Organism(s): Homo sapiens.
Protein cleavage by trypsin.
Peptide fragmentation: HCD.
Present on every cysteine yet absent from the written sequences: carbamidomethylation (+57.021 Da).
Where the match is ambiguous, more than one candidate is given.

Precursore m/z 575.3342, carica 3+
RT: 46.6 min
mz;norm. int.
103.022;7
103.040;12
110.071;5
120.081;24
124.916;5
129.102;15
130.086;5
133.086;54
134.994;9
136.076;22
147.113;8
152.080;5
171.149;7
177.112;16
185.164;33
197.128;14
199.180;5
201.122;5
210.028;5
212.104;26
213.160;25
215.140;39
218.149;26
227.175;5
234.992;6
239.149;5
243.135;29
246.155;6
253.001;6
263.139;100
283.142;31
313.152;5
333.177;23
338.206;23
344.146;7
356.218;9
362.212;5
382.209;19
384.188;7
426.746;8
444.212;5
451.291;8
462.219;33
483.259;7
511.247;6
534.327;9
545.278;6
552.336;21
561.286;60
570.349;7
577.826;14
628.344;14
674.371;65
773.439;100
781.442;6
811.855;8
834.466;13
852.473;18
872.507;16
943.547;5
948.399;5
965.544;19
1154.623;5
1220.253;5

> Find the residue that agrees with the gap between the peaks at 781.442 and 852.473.
The step is 71.031; alanine (A) has residue mass 71.037 and matches it.

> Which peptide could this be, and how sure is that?
Q(+0.98)LLLTPNAVVIVEDAK - confident, 99%

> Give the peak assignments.
y7 at 773.44; y6 at 674.37; y5 at 561.29; a2 at 215.14; internal VI-28 at 185.16; y4 at 462.22; internal PNA at 283.14; b2 at 243.14; y2 at 218.15; internal PN at 212.10; internal VI at 213.16; y3 at 333.18; b3-18 at 338.21; b5-18 at 552.34; internal PNAV at 382.21; b8 at 852.47; y8 at 872.51; y1-18 at 129.10; y11^2+ at 577.83; y12^2+ at 628.34; b8-18 at 834.47; b3 at 356.22; b4-18 at 451.29; y1 at 147.11; b5 at 570.35; internal TPNA at 384.19; internal VED at 344.15; b7 at 781.44; y1-17 at 130.09; internal LL-28 at 199.18; internal TPN at 313.15; y9 at 943.55; internal LL at 227.18; y4-18 at 444.21; y2-17 at 201.12

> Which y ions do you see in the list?
y1, y2, y3, y4, y5, y6, y7, y8, y9, y11 and y12.

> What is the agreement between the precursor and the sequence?
The deviation from the calculated m/z of 575.3329 is +2.3 ppm.

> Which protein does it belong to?
Unconventional myosin-Ic (MYO1C, O00159), residues 939 to 954.

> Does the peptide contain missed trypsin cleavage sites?
No missed cleavages.